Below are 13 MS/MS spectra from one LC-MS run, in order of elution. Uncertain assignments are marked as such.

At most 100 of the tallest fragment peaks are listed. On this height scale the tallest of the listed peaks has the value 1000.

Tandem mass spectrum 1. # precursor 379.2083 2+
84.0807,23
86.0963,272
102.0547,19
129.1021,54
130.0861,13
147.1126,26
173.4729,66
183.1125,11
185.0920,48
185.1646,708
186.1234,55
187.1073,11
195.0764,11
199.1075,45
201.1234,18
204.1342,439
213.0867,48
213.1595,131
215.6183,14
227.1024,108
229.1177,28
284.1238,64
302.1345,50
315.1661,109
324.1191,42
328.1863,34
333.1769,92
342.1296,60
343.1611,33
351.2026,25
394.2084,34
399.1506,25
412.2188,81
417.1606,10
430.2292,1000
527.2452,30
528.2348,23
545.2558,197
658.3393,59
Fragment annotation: 84.0807 Imm-K-NH3; 86.0963 Imm-L/I; 102.0547 Imm-E; 129.1021 y1-H2O+; 130.0861 y1-NH3+; 147.1126 y1+; 185.0920 int. DP-CO; 185.1646 a2+; 186.1234 y2-H2O+; 187.1073 y2-NH3+; 199.1075 int. PE-CO; 201.1234 int. LD-CO; 204.1342 y2+; 213.0867 int. DP; 213.1595 b2+; 215.6183 y4++; 227.1024 int. PE; 229.1177 int. LD; 284.1238 int. PEG; 315.1661 y3-H2O+; 324.1191 int. DPE-H2O; 328.1863 b3+; 333.1769 y3+; 342.1296 int. DPE; 399.1506 int. DPEG; 412.2188 y4-H2O+; 430.2292 y4+; 527.2452 y5-H2O+; 528.2348 y5-NH3+; 545.2558 y5+; 658.3393 y6+
Peptide candidates:
1. VLDPEGK, probability 0.99
Modifications: none
Elemental formula: C33H56N8O12
Stretches of unproven order: none

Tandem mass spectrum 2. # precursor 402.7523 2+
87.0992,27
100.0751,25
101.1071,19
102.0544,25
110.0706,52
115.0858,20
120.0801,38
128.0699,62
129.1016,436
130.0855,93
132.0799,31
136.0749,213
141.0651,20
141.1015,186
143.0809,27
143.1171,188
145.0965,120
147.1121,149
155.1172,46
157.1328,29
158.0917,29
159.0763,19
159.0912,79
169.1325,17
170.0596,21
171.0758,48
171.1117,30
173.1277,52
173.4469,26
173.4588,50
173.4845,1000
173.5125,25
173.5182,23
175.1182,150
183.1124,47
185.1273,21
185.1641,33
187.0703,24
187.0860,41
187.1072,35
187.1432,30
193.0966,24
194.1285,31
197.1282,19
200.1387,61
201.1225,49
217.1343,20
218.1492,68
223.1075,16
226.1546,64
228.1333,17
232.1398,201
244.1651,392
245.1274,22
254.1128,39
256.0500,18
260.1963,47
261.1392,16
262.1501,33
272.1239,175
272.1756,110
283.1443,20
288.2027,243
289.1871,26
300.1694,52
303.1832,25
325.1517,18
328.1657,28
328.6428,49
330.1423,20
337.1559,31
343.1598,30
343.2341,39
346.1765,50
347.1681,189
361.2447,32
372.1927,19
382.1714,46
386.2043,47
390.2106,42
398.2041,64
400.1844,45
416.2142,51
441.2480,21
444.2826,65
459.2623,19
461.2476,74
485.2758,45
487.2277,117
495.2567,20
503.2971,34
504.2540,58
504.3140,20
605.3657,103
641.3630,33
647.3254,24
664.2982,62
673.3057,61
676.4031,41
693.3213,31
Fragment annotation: 101.1071 a1+; 120.0801 Imm-F; 129.1016 y1-H2O+; 130.0855 y1-NH3+; 147.1121 y1+; 183.1124 b2-NH3+; 200.1387 b2+; 260.1963 y2+; 303.1832 y5++; 343.2341 y3-H2O+; 361.2447 y3+; 605.3657 y5+; 641.3630 b6-NH3+; 676.4031 y6+
Peptide candidates:
1. KAPFTLK, probability 0.90
Modifications: none
Elemental formula: C39H65N9O9
Stretches of unproven order: P3-F4

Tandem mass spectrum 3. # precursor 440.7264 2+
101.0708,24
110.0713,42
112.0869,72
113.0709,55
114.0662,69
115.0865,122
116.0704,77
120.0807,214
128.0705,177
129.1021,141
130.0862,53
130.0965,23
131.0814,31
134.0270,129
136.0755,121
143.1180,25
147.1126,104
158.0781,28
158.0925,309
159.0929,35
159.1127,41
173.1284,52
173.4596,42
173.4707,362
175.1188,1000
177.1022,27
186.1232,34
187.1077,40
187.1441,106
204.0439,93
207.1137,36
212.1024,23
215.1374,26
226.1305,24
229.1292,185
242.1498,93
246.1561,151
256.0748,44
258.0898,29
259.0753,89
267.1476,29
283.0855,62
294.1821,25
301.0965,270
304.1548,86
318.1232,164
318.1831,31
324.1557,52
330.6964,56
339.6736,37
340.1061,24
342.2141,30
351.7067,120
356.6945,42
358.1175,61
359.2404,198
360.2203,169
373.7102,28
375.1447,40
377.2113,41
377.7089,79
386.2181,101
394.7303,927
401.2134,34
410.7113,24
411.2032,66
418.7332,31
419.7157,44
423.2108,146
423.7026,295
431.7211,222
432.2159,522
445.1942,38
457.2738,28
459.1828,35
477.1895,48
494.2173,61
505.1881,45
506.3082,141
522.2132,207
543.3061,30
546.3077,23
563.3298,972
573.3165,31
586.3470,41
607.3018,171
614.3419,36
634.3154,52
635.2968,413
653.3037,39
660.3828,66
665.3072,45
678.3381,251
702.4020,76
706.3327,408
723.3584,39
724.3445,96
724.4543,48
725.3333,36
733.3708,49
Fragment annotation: 112.0869 Imm-R-NH3; 120.0807 Imm-F; 134.0270 a1+; 158.0925 y1-NH3+; 175.1188 y1+; 229.1292 y2-NH3+; 246.1561 y2+; 301.0965 b2-NH3+; 318.1232 b2+; 318.1831 int. GFL; 342.2141 y3-NH3+; 351.7067 y6-NH3++; 358.1175 b3-NH3+; 359.2404 y3+; 360.2203 y6++; 375.1447 b3+; 431.7211 p-H2O++; 432.2159 p-NH3++; 494.2173 a4+; 505.1881 b4-NH3+; 506.3082 y4+; 522.2132 b4+; 546.3077 y5-NH3+; 563.3298 y5+; 607.3018 a5+; 635.2968 b5+; 678.3381 a6+; 702.4020 y6-NH3+; 706.3327 b6+
Peptide candidates:
1. C[Carboxymethyl]RGFLAR, probability 0.99
Modifications: carboxymethylation on C1
Elemental formula: C37H61N13O10S
Stretches of unproven order: none

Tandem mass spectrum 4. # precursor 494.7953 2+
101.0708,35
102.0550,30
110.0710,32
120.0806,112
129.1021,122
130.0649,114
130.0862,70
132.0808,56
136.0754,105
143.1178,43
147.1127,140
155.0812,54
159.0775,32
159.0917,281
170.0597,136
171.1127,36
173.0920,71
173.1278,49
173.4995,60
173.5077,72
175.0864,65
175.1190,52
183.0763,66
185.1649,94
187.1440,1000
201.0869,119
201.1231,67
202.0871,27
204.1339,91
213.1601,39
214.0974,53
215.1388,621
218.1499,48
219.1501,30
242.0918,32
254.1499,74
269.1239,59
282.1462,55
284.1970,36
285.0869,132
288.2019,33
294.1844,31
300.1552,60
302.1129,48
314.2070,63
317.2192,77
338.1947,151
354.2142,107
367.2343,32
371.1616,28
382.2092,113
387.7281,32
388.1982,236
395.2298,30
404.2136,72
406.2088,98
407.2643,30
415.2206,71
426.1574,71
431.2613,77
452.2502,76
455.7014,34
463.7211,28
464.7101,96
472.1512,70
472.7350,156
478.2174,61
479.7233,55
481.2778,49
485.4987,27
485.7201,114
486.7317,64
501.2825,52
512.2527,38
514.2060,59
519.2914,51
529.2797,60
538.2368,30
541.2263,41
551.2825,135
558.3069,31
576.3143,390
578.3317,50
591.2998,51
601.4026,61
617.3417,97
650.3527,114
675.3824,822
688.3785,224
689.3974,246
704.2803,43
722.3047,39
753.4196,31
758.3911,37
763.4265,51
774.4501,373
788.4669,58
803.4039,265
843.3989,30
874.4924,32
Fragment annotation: 120.0806 Imm-F; 129.1021 y1-H2O+; 130.0862 y1-NH3+; 147.1127 y1+; 187.1440 a2+; 215.1388 b2+; 254.1499 int. VPG; 269.1239 int. PGN; 294.1844 y2+; 314.2070 b3+; 338.1947 y6++; 367.2343 int. IVPG; 382.2092 int. PGNI; 387.7281 y7++; 407.2643 y3+; 529.2797 int. PGNIF; 578.3317 y5+; 675.3824 y6+; 774.4501 y7+
Peptide candidates:
1. TIVPGNIFK, probability 0.98
Modifications: none
Elemental formula: C47H77N11O12
Stretches of unproven order: T1-I2, G5-N6

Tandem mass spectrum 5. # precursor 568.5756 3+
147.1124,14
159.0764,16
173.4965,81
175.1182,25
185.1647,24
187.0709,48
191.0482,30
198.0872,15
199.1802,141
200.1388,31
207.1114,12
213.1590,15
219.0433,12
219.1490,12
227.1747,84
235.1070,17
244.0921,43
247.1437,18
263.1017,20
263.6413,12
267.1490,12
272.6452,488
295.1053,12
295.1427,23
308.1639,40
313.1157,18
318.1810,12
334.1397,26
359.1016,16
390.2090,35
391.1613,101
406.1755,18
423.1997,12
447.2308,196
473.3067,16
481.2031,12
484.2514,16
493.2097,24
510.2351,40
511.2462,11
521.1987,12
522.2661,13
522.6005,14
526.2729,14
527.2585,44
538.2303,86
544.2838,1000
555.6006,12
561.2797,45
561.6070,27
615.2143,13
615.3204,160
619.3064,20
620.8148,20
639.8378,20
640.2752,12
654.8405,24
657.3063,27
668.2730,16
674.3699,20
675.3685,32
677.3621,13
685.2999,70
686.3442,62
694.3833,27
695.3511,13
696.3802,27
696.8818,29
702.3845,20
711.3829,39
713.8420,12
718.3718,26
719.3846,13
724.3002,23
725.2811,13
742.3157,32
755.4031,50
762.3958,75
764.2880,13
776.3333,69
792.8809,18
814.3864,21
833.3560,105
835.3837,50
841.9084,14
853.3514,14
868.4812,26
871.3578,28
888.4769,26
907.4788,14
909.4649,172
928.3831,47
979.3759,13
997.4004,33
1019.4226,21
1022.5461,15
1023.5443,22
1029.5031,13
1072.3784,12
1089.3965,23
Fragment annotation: 159.0764 int. GE-CO; 175.1182 y1+; 187.0709 int. GE; 191.0482 int. GC[Carboxymethyl]-CO; 219.0433 int. GC[Carboxymethyl]; 235.1070 a2+; 244.0921 int. DQ; 263.1017 b2+; 263.6413 y5-H2O++; 267.1490 int. FF-CO; 272.6452 y5++; 295.1427 int. FF; 308.1639 y6++; 334.1397 int. FGE; 390.2090 y3+; 391.1613 b3+; 423.1997 int. QFF; 447.2308 y4+; 510.2351 a4+; 521.1987 b4-NH3+; 526.2729 y5-H2O+; 527.2585 y5-NH3+; 538.2303 b4+; 544.2838 y5+; 615.3204 y6+; 657.3063 a5+; 668.2730 b5-NH3+; 685.2999 b5+; 742.3157 b6+; 776.3333 y7+; 833.3560 y8+; 853.3514 b7-H2O+; 871.3578 b7+; 928.3831 b8+; 1019.4226 y10+; 1072.3784 b9-NH3+; 1089.3965 b9+
Peptide candidates:
1. FDQFFGEGC[Carboxymethyl]APGSQR, probability 0.99
Modifications: carboxymethylation on C9
Elemental formula: C74H102N20O25S
Stretches of unproven order: F1-D2, S13-Q14

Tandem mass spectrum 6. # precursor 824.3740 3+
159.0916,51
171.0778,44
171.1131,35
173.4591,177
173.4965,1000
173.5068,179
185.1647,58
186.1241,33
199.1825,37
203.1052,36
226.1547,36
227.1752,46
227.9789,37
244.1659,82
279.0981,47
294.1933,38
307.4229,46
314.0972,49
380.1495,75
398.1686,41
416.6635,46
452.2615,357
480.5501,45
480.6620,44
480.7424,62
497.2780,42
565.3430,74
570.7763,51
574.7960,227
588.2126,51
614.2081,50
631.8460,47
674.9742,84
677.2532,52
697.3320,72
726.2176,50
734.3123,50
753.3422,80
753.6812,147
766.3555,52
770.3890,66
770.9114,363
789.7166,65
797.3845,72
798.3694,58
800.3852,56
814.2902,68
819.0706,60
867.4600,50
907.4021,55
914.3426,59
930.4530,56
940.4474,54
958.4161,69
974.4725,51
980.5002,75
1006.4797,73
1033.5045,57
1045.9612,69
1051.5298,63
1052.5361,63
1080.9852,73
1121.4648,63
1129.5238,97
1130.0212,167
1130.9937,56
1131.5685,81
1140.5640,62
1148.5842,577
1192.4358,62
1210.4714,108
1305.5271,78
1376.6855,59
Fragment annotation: 159.0916 Imm-W; 314.0972 b3-NH3+; 398.1686 int. PADN; 452.2615 y4+; 565.3430 y5+; 574.7960 y10++; 614.2081 b6-NH3+; 697.3320 int. PADNWL; 770.3890 y13++; 814.2902 b8-NH3+; 914.3426 b9-H2O+; 940.4474 y17-H2O++; 980.5002 y8+; 1006.4797 y18++; 1033.5045 y9-H2O+; 1051.5298 y9+; 1052.5361 y9+ M+1; 1131.5685 y10-NH3+; 1148.5842 y10+; 1192.4358 b11-H2O+; 1210.4714 b11+; 1305.5271 b12-H2O+; 1376.6855 y12+
Peptide candidates:
1. QSDENGEATYDLPADNWLPAHK, probability 0.90
Modifications: none
Elemental formula: C107H155N29O39
Stretches of unproven order: Q1-E4, N5-T9, D15-W17, P19-K22

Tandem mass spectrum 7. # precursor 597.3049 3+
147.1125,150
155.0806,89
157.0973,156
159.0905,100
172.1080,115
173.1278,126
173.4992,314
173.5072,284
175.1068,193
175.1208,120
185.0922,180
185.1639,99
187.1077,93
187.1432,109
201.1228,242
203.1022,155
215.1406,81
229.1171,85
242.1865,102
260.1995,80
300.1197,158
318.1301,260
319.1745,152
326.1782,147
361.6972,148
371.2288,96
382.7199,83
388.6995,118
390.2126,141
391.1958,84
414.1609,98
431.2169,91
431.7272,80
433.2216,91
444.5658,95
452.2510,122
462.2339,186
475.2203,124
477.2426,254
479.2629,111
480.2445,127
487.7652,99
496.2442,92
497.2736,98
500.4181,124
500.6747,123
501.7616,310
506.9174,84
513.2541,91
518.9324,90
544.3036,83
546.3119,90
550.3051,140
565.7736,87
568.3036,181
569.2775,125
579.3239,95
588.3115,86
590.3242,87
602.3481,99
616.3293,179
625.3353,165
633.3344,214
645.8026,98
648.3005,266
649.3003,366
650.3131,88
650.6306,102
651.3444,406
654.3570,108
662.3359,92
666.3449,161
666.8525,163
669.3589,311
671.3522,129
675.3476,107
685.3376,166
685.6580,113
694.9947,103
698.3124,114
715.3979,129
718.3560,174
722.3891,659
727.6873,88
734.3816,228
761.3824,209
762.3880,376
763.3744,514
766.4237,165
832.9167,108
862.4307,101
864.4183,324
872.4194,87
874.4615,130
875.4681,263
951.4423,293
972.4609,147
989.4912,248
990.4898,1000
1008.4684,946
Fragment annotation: 147.1125 y1+; 172.1080 a2+; 242.1865 y2-H2O+; 260.1995 y2+; 479.2629 b5-H2O+; 480.2445 b5-NH3+; 497.2736 b5+; 550.3051 b6-H2O+; 568.3036 b6+; 602.3481 y5+; 651.3444 b7-H2O+; 669.3589 b7+; 763.3744 y6+; 864.4183 y7+; 951.4423 y8+; 1008.4684 y9+
Peptide candidates:
1. QAPSIATIGSTC[Carboxymethyl]DLNLK, probability 0.99
Modifications: carboxymethylation on C12
Elemental formula: C75H128N20O28S
Stretches of unproven order: Q1-I5, D13-N15

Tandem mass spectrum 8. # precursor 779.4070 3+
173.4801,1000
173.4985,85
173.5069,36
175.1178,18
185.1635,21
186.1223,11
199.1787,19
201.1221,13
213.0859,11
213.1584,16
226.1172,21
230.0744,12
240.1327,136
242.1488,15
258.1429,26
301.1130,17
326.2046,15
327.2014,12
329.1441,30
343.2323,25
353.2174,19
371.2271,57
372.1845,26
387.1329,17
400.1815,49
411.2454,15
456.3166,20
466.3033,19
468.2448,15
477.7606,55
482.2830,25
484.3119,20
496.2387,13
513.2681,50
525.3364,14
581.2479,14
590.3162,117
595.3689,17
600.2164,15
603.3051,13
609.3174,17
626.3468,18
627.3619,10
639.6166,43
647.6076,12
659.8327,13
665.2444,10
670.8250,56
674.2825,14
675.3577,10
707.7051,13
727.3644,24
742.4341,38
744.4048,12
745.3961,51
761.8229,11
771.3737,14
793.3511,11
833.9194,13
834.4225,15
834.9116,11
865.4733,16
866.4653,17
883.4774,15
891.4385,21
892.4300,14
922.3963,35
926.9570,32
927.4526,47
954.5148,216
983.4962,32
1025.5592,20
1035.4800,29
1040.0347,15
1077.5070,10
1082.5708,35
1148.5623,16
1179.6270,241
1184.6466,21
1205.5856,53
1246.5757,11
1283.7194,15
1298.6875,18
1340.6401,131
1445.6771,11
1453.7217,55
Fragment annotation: 175.1178 y1+; 185.1635 int. VL-CO; 201.1221 int. TV; 213.0859 int. PD; 213.1584 int. VL; 226.1172 int. PGA; 230.0744 int. DN; 240.1327 b3-H2O+; 258.1429 b3+; 301.1130 int. ADN; 327.2014 int. NVI; 329.1441 int. DNV; 343.2323 a4+; 353.2174 b4-H2O+; 371.2271 b4+; 387.1329 int. C[Carboxymethyl]PGA; 400.1815 int. ADNV; 411.2454 y3+; 456.3166 a5+; 466.3033 b5-H2O+; 477.7606 y8++; 482.2830 y4+; 484.3119 b5+; 590.3162 y11++; 595.3689 y5+; 670.8250 y12++; 727.3644 y13++; 742.4341 y6+; 833.9194 y15++; 834.4225 y15++ M+1; 865.4733 b9-H2O+; 866.4653 b9-NH3+; 883.4774 b9+; 891.4385 y16++; 926.9570 y17++; 927.4526 y17++ M+1; 954.5148 y8+; 983.4962 y18++; 1025.5592 y9+; 1040.0347 y19++; 1082.5708 y10+; 1179.6270 y11+; 1340.6401 y12+; 1453.7217 y13+
Peptide candidates:
1. GTVLLADNVIC[Carboxymethyl]PGAPDFLAHVR, probability 0.99
Modifications: carboxymethylation on C11
Elemental formula: C104H166N28O31S
Stretches of unproven order: G1-V3, N8-V9, P15-D16, H20-V21

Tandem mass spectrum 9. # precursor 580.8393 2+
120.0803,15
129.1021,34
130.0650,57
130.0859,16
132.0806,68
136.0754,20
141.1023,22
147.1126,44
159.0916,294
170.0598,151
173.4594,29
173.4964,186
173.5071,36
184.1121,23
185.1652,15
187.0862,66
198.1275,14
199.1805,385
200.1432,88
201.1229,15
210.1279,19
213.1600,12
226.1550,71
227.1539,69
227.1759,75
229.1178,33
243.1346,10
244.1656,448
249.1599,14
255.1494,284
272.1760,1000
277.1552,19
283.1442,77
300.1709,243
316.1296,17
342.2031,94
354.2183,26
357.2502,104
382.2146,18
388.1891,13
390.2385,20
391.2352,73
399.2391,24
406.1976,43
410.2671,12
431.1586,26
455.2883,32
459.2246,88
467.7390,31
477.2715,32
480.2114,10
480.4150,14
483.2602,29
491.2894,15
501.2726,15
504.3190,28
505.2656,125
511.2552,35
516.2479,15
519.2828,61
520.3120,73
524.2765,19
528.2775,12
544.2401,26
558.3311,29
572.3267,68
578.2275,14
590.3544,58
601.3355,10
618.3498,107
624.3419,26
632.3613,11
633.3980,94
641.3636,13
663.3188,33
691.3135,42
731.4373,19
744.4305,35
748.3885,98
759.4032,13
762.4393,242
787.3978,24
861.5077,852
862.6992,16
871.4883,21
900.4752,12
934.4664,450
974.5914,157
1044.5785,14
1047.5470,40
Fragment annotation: 129.1021 y1-H2O+; 130.0859 y1-NH3+; 136.0754 Imm-Y; 147.1126 y1+; 159.0916 Imm-W; 185.1652 int. IV-CO; 201.1229 int. VE-CO; 213.1600 int. IV; 226.1550 y2-H2O+; 229.1178 int. VE; 243.1346 int. EL; 244.1656 y2+; 249.1599 int. LY-CO; 272.1760 a2+; 277.1552 int. LY; 300.1709 b2+; 342.2031 int. IVE; 357.2502 y3+; 388.1891 int. ELY-H2O; 390.2385 int. LYL; 399.2391 b3+; 406.1976 int. ELY; 455.2883 int. IVEL; 505.2656 int. VELY; 519.2828 int. ELYL; 520.3120 y4+; 528.2775 b4+; 572.3267 p-NH3++; 633.3980 y5+; 641.3636 b5+; 744.4305 y6-H2O+; 762.4393 y6+; 861.5077 y7+; 974.5914 y8+
Peptide candidates:
1. WIVELYLPK, probability 0.99
Modifications: none
Elemental formula: C59H89N11O13
Stretches of unproven order: none
Likely co-fragmented peptide: IIWEDIFPK (2+), giving 227.1759 b2+; 391.2352 y3+; 504.3190 y4+; 748.3885 y6+; 934.4664 y7+; 1047.5470 y8+

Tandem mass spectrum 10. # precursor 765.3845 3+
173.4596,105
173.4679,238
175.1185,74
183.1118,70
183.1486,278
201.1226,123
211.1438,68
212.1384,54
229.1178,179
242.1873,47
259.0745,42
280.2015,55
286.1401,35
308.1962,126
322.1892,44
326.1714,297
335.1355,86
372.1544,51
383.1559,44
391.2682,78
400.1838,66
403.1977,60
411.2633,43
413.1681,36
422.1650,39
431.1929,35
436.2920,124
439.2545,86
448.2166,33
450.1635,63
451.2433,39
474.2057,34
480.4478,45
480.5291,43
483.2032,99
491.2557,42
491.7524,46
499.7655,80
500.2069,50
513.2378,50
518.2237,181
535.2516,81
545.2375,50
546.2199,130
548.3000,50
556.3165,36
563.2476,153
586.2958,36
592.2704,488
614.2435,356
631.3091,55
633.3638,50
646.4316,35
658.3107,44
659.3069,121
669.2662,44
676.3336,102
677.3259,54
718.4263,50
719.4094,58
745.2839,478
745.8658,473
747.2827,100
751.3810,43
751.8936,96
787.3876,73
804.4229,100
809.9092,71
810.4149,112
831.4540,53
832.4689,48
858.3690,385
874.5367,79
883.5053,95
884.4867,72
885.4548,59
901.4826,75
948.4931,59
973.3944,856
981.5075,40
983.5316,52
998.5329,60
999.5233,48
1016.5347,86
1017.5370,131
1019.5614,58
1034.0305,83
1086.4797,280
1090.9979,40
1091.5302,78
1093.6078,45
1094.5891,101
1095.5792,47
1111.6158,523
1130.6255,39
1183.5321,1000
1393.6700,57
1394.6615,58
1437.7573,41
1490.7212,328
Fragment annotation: 175.1185 y1+; 183.1486 int. PI-CO; 201.1226 a2+; 211.1438 int. PI; 229.1178 b2+; 242.1873 int. LK; 286.1401 b3+; 308.1962 int. PPI; 322.1892 y2+; 326.1714 int. PLD; 335.1355 int. GNY; 383.1559 b4-NH3+; 400.1838 b4+; 436.2920 int. LKPP; 439.2545 int. IPLD; 448.2166 int. GNYL; 450.1635 int. DGNY; 451.2433 b8++; 483.2032 y3+; 491.2557 b9-NH3++; 499.7655 b9++; 535.2516 a5+; 545.2375 b5-H2O+; 546.2199 b5-NH3+; 556.3165 b10++; 563.2476 b5+; 592.2704 y9++; 614.2435 y4+; 633.3638 int. PPIPLD; 659.3069 b6-NH3+; 676.3336 b6+; 745.2839 y5+; 745.8658 y12++; 804.4229 b7+; 809.9092 y13++; 810.4149 y13++ M+1; 858.3690 y6+; 901.4826 b8+; 973.3944 y7+; 981.5075 b9-NH3+; 998.5329 b9+; 1086.4797 y8+; 1093.6078 b10-H2O+; 1094.5891 b10-NH3+; 1111.6158 b10+; 1183.5321 y9+; 1393.6700 y11+; 1394.6615 y11+ M+1; 1490.7212 y12+
Peptide candidates:
1. LDGNYLKPPIPLDLMMC[Carboxymethyl]FR, probability 0.99
Modifications: carboxymethylation on C17
Elemental formula: C104H164N24O28S3
Protein's organism: Sus scrofa
Stretches of unproven order: L1-D2

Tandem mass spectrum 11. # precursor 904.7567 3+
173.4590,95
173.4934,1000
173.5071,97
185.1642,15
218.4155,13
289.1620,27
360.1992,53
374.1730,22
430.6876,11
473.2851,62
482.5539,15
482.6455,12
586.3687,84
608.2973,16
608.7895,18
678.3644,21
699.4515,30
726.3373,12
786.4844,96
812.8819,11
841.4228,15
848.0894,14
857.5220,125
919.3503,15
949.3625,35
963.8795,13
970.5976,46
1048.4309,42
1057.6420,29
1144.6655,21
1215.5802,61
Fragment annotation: 185.1642 a2+; 289.1620 y2+; 360.1992 y3+; 374.1730 b3+; 473.2851 y4+; 586.3687 y5+; 699.4515 y6+; 786.4844 y7+; 857.5220 y8+; 949.3625 b8+; 970.5976 y9+; 1048.4309 b9+; 1057.6420 y10+; 1144.6655 y11+
Peptide candidates:
1. VLC[Carboxymethyl]LGDC[Carboxymethyl]EVTNSGC[Carboxymethyl]SSLASLLLANR, probability 0.99
Modifications: carboxymethylation on C3, carboxymethylation on C7 and carboxymethylation on C14
Elemental formula: C110H186N30O43S3
Stretches of unproven order: V1-C3, L4-E8, T10-C14, N24-R25

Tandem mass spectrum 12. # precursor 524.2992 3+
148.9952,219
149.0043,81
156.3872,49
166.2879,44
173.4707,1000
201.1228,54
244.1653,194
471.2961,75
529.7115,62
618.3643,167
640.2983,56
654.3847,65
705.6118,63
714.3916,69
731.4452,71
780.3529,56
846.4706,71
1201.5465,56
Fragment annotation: 244.1653 y2+; 471.2961 y4+; 618.3643 y5+; 654.3847 b6+; 731.4452 y6+; 846.4706 y7+
Peptide candidates:
1. QALLDLADLFQVPK, probability 0.90
Modifications: none
Elemental formula: C73H119N17O21
Stretches of unproven order: Q1-L6, Q11-V12, P13-K14

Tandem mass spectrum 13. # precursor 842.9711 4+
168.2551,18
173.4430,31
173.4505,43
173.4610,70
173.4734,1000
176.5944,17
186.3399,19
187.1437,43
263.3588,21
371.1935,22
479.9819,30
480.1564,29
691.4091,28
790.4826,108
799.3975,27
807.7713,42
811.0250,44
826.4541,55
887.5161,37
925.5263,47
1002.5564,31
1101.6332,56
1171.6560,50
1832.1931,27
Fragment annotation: 691.4091 b7+; 790.4826 b8+; 826.4541 y7+; 925.5263 y8+; 1002.5564 b10+; 1101.6332 b11+; 1171.6560 y10+
Peptide candidates:
1. LPPNVVAVPDVVQASADADILIFVVPHQFIGK, probability 0.60
2. none of these, probability 0.40

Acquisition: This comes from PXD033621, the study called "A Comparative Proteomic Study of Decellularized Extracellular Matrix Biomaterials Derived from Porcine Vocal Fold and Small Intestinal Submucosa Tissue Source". Sample from Sus scrofa. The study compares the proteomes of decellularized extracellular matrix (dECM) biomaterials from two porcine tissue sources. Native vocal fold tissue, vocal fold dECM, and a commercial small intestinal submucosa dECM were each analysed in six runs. Sample details: material: vocal fold; treatment: native (not decellularized). The protein sample was treated with trypsin for digestion. The instrument in this experiment was Orbitrap Fusion.